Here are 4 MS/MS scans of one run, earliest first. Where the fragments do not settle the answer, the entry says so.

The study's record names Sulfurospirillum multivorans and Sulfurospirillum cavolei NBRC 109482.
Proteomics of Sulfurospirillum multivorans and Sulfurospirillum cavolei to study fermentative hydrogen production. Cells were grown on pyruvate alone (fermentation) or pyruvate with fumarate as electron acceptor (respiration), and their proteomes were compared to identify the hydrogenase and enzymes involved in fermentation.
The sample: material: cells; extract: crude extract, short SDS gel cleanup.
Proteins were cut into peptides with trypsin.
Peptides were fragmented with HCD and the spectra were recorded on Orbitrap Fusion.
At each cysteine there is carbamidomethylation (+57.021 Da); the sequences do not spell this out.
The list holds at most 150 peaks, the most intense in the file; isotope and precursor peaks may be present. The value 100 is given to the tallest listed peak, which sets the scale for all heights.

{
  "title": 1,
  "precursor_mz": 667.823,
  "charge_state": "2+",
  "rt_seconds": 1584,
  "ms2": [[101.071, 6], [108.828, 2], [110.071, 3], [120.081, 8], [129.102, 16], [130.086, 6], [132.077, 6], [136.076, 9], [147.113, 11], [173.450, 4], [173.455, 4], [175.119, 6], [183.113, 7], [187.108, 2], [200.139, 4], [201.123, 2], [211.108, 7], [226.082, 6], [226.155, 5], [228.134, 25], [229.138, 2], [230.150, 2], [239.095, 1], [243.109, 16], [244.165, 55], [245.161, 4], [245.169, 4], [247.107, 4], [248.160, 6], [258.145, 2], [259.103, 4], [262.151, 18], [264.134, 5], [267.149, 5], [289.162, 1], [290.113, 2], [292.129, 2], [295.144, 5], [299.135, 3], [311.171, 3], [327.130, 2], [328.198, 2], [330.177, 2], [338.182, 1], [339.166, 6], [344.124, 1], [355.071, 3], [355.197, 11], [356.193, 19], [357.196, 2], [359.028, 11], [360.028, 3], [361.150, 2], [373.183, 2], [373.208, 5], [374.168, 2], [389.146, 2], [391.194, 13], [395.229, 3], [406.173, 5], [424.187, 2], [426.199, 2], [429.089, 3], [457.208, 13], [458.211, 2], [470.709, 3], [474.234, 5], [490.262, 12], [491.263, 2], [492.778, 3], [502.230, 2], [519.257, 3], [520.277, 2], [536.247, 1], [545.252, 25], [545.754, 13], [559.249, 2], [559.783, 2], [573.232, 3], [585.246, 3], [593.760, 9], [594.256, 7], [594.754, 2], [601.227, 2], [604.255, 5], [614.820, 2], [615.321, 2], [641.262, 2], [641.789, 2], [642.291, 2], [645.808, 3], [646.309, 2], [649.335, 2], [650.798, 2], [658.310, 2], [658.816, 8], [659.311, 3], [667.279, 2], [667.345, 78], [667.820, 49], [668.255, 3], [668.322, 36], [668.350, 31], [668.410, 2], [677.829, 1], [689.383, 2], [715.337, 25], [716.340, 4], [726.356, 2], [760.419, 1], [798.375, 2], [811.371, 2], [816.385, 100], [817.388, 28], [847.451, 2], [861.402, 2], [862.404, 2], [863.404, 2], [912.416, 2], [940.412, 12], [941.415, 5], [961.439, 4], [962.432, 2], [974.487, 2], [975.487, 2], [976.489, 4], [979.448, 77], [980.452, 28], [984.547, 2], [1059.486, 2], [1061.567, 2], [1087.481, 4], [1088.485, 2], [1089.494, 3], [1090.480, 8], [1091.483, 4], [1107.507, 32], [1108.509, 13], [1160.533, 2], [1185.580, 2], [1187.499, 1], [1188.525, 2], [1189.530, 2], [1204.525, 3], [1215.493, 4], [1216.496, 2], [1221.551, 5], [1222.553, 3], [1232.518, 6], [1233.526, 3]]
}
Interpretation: INQYTN(-17.03)GAVESR
Probability: 70%
Also possible: something unlisted [30%]
Ions assigned:
Imm-Q	101.071
Imm-Y	136.076
y1	175.119
a2	200.139
b2-NH3	211.108
int. N(-17.03)GA	226.082
b2	228.134
b2 M+1	229.138
int. NQ	243.109
y2	262.151
int. QY-CO	264.134
int. QY	292.129
int. TN(-17.03)GA	327.130
a3	328.198
b3-H2O	338.182
b3-NH3	339.166
b3	356.193
b3 M+1	357.196
y3-H2O	373.183
y3-NH3	374.168
y3	391.194
int. NQY	406.173
y4	490.262
a4	491.263
b4-NH3	502.230
b4	519.257
y10-H2O++	545.252
y10-H2O++ M+1	545.754
precursor-H2O++	658.816
precursor++	667.820
precursor++ M+1	668.322
y7	715.337
y7 M+1	716.340
y8-H2O	798.375
y8	816.385
y8 M+1	817.388
y9-H2O	961.439
y9	979.448
y9 M+1	980.452
y10-H2O	1089.494
y10-NH3	1090.480
y10-NH3 M+1	1091.483
y10	1107.507
y10 M+1	1108.509
b11	1160.533
y11-NH3	1204.525
y11	1221.551
y11 M+1	1222.553

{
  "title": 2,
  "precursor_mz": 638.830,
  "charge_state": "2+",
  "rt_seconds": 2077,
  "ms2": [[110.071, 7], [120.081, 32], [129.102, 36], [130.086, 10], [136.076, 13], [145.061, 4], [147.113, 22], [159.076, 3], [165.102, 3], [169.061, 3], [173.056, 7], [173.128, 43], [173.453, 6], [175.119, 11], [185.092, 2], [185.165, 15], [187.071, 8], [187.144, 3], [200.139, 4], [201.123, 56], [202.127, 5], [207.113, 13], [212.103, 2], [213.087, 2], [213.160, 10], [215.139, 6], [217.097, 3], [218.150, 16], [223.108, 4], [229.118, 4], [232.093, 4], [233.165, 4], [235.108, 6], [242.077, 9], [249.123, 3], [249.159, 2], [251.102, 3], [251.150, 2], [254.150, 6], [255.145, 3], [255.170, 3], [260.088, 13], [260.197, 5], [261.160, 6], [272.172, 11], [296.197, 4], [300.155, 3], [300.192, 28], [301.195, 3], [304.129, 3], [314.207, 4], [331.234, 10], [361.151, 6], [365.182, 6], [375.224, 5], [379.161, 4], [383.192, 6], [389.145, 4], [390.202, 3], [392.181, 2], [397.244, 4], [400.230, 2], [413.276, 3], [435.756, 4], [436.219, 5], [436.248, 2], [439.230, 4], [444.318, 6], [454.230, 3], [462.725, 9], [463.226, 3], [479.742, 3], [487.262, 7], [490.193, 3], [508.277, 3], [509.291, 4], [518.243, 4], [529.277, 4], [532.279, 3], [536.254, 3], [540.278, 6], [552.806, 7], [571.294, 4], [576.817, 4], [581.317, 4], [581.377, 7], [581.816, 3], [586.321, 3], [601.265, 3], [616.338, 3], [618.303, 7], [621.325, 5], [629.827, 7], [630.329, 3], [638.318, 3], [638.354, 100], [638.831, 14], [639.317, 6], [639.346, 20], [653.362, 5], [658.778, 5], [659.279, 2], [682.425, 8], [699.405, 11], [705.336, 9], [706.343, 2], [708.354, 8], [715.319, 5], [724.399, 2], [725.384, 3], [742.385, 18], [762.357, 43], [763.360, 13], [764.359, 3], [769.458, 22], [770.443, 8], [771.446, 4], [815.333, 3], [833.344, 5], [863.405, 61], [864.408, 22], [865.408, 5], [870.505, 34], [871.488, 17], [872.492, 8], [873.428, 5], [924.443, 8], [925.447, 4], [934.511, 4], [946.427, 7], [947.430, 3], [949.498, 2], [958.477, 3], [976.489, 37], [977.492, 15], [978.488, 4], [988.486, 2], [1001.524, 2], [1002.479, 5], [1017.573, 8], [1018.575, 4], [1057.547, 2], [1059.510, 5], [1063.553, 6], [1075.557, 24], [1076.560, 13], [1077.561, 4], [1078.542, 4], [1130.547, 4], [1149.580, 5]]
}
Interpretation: N(+0.98)GSFTSTHIIAK
Probability: 99%
Ions assigned:
Imm-H	110.071
Imm-F	120.081
y1-H2O	129.102
y1-NH3	130.086
a2	145.061
y1	147.113
b2	173.056
y2-H2O	200.139
y2-NH3	201.123
y2-NH3 M+1	202.127
y2	218.150
a3	232.093
b3-H2O	242.077
b3	260.088
y3-NH3	314.207
y3	331.234
b4-H2O	389.145
y8++	435.756
int. STHI	439.230
y4	444.318
b5-H2O	490.193
y9++	509.291
y10++	552.806
y11++	581.317
y5	581.377
y11++ M+1	581.816
precursor-H2O++	629.827
precursor-H2O++ M+1	630.329
precursor++	638.831
y6	682.425
y7	769.458
b8-H2O	815.333
b8	833.344
y8	870.505
b9	946.427
b9 M+1	947.430
y9	1017.573
y9 M+1	1018.575
b10	1059.510
b11	1130.547

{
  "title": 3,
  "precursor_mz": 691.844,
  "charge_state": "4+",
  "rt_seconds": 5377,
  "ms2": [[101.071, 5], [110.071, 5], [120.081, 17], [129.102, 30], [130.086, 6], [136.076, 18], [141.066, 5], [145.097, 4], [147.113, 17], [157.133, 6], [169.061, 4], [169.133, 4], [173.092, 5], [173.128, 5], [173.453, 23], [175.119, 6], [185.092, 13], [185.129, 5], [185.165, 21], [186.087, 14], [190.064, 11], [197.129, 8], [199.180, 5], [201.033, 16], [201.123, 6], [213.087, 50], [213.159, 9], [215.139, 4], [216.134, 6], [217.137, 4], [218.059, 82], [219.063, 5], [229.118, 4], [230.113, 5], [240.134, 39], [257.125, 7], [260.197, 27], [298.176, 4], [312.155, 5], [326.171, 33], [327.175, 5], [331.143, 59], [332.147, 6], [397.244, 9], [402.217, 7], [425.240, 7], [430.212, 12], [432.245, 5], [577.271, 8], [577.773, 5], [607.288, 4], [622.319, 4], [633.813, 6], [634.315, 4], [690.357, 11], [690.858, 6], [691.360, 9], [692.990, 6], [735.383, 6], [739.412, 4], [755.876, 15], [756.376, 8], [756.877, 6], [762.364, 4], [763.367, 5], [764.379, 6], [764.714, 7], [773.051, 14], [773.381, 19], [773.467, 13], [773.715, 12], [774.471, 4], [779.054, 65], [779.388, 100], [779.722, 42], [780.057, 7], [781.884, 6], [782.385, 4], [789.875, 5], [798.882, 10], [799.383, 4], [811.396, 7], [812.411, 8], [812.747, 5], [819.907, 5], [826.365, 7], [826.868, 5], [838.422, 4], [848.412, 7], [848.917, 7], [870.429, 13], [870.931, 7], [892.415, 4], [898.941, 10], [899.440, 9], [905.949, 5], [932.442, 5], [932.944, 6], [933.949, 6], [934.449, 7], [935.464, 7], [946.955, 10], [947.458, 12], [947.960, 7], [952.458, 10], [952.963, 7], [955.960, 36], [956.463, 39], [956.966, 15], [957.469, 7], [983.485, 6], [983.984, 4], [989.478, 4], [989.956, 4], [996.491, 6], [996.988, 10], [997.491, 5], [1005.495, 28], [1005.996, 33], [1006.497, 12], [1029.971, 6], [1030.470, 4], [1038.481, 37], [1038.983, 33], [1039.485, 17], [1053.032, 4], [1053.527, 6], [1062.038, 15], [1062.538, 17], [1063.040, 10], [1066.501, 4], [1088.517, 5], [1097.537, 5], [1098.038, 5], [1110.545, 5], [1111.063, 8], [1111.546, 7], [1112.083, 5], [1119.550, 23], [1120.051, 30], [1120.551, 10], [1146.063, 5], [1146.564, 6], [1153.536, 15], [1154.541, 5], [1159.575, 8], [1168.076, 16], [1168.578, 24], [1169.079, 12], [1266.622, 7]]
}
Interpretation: GCLVPDIVNTVAITAIQAQTNDGDIK with a calcium ion in place of two protons (+37.947 Da); the site is not settled
Probability: 90%
Ions assigned:
Imm-Q	101.071
y1-H2O	129.102
y1-NH3	130.086
y1	147.113
a2	190.064
b2	218.059
b2 M+1	219.063
y2	260.197
int. VPD	312.155
int. PDI	326.171
int. PDI M+1	327.175
b3	331.143
b3 M+1	332.147
a4	402.217
int. LVPD	425.240
b4	430.212
y4	432.245
y14++	763.367
y15-H2O++	789.875
y15++	798.882
y15++ M+1	799.383
y16++	848.412
y16++ M+1	848.917
y17++	898.941
y17++ M+1	899.440
y18-H2O++	946.955
y18-H2O++ M+1	947.458
y18-H2O++ M+2	947.960
y18++	955.960
y18++ M+1	956.463
y18++ M+2	956.966
y18++ M+3	957.469
y19-H2O++	996.491
y19-NH3++	996.988
y19-NH3++ M+1	997.491
y19++	1005.495
y19++ M+1	1005.996
y19++ M+2	1006.497
y20-H2O++	1053.032
y20-NH3++	1053.527
y20++	1062.038
y20++ M+1	1062.538
y20++ M+2	1063.040
y21-H2O++	1110.545
y21++	1119.550
y21++ M+1	1120.051
y21++ M+2	1120.551
y22++	1168.076
y22++ M+1	1168.578
y22++ M+2	1169.079

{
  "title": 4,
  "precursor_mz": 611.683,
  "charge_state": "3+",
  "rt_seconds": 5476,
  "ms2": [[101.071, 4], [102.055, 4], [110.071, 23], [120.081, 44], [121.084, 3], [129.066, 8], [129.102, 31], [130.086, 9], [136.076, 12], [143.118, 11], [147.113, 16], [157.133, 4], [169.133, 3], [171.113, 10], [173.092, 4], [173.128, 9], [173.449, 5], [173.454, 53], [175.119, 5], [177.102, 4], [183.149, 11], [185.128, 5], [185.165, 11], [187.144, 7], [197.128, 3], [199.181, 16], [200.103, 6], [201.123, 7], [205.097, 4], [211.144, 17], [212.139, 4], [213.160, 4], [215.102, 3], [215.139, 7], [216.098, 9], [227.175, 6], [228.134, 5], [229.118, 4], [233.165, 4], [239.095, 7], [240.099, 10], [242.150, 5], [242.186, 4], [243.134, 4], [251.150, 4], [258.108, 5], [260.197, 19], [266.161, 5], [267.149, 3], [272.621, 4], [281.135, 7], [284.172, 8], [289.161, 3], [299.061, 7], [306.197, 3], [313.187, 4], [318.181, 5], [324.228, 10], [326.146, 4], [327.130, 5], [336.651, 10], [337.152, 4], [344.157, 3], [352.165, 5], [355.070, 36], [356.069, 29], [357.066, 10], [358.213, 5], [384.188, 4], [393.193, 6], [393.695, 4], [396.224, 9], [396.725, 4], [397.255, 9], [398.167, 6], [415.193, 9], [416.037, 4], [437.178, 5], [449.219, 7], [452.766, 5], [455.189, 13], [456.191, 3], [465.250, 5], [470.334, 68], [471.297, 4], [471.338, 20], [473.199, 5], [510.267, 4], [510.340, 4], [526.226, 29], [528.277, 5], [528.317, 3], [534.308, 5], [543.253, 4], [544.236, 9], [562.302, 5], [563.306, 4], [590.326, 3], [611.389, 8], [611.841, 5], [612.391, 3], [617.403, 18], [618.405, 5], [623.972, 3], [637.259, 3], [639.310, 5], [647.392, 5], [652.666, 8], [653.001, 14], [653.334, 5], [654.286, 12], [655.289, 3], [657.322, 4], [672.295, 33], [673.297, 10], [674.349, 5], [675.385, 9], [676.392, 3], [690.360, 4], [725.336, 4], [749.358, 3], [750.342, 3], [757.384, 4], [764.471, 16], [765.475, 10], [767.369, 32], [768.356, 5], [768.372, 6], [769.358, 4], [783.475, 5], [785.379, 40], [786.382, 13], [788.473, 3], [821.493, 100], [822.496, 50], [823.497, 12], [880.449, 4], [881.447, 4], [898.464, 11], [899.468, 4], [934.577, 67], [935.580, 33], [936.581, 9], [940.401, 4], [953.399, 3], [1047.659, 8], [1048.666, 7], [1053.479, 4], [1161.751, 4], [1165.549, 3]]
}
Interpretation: EQSQAQLILGFFPIIK with an M+1 precursor
Probability: 99%
Ions assigned:
Imm-Q	101.071
a1	102.055
Imm-F	120.081
Imm-F M+1	121.084
y1-H2O	129.102
y1-NH3	130.086
int. LG-CO	143.118
y1	147.113
int. LG	171.113
int. GF-CO	177.102
int. PI-CO	183.149
y3++	187.144
int. LI-CO	199.181
int. QA	200.103
int. GF	205.097
int. PI	211.144
int. QS	216.098
int. LI	227.175
b2-H2O	240.099
int. QL	242.150
y2-H2O	242.186
b2	258.108
y2	260.197
int. AQL	313.187
int. LGF	318.181
int. PII	324.228
int. QSQ-H2O	326.146
b3-H2O	327.130
int. QSQ	344.157
int. GFF	352.165
int. FPI	358.213
int. QSQA	415.193
int. GFFP	449.219
b4-H2O	455.189
b4-H2O M+1	456.191
int. LGFF	465.250
y4	470.334
int. FPII	471.297
y4 M+1	471.338
b4	473.199
b5-H2O	526.226
b5	544.236
y5	617.403
y5 M+1	618.405
b6-H2O	654.286
b6-H2O M+1	655.289
b6	672.295
b6 M+1	673.297
a7	757.384
y6	764.471
y6 M+1	765.475
b7-H2O	767.369
b7-NH3	768.356
b7-H2O M+1	768.372
b7-NH3 M+1	769.358
b7	785.379
b7 M+1	786.382
y7	821.493
y7 M+1	822.496
y7 M+2	823.497
b8-H2O	880.449
b8-H2O M+1	881.447
b8	898.464
b8 M+1	899.468
y8	934.577
y8 M+1	935.580
y8 M+2	936.581
y9	1047.659
y9 M+1	1048.666